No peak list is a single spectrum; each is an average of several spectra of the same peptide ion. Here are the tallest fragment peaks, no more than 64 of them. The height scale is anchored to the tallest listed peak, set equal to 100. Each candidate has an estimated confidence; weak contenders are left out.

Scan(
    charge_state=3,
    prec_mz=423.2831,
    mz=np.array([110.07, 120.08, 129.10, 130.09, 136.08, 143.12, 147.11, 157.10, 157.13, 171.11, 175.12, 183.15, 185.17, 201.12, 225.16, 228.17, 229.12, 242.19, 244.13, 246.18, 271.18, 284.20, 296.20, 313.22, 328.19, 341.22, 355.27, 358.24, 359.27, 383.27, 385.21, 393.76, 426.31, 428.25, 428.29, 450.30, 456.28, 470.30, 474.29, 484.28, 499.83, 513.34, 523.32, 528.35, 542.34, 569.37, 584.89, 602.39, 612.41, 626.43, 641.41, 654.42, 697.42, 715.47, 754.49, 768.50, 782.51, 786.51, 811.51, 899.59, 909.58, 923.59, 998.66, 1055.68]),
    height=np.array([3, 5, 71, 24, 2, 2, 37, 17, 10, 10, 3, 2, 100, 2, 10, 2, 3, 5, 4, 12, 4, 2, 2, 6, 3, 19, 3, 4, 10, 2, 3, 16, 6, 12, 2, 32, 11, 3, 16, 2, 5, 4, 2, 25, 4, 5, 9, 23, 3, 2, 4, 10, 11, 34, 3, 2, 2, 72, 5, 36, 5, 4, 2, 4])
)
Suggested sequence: VLGVIALKDIVK
Confidence: firm, 99%
Not ruled out: nothing close
Mods: none
Chemical formula: C60H110N14O15
Calculated monoisotopic mass: 1266.8275 Da
Explained intensity: 85%
Bonds covered: 11 of 11
Matched peaks: 185.17: a2 | 786.51: y7 | 129.10: y1-18 | 147.11: y1 | 899.59: y8 | 715.47: y6 | 450.30: y8^2+ | 528.35: y10^2+ | 130.09: y1-17 | 602.39: y5 | 341.22: GVIA internal | 157.10: GV internal | 393.76: y7^2+ | 474.29: y4 | 428.25: ALKD internal | 246.18: y2 | 456.28: y4-18 | 359.27: y3 | 171.11: LG internal | 584.89: y11^2+ | 426.31: IALK internal | 313.22: ALK internal | 242.19: a3 | 909.58: b9 | 499.83: y9^2+ | 1055.68: y10 | 244.13: KD internal | 358.24: y6^2+ | 470.30: LKDI internal | 229.12: DI internal | 328.19: DIV internal | 768.50: y7-18 | 143.12: LG-28 internal | 383.27: LGVI internal | 201.12: DI-28 internal | 284.20: VIA internal | 228.17: y2-18 | 998.66: y9

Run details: Origin (species): Escherichia coli. Fragmentation was carried out by HCD.